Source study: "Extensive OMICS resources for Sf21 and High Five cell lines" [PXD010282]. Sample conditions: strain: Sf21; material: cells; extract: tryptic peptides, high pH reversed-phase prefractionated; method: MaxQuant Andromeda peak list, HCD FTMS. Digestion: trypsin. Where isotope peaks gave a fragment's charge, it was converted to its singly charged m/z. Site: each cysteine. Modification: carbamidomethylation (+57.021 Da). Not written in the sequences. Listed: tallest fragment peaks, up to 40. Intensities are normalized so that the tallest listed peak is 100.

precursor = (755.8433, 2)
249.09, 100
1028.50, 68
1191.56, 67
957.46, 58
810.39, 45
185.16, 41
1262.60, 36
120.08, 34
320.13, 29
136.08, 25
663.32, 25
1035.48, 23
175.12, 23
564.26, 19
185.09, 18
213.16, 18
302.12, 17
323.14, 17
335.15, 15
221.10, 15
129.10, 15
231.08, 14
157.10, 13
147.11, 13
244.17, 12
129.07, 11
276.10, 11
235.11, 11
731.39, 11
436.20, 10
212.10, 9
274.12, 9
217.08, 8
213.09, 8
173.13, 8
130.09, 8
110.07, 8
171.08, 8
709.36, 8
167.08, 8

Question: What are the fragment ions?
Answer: 175.12 -> y1 +R | 335.15 -> y2 +C | 436.20 -> y3 +T | 564.26 -> y4 +Q | 663.32 -> y5 +V | 810.39 -> y6 +F | 957.46 -> y7 +F | 1028.50 -> y8 +A | 1191.56 -> y9 +Y | 1262.60 -> y10 +A | 249.09 -> b2 +M(+15.99)T | 320.13 -> b3 +A | 185.09 -> b2-64 | 231.08 -> b2-18 | 302.12 -> b3-18 | 221.10 -> a2 | 235.11 -> int. AY | 120.08 -> F immonium | 136.08 -> Y immonium

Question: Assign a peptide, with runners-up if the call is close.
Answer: M(+15.99)TAYAFFVQTCR [secure]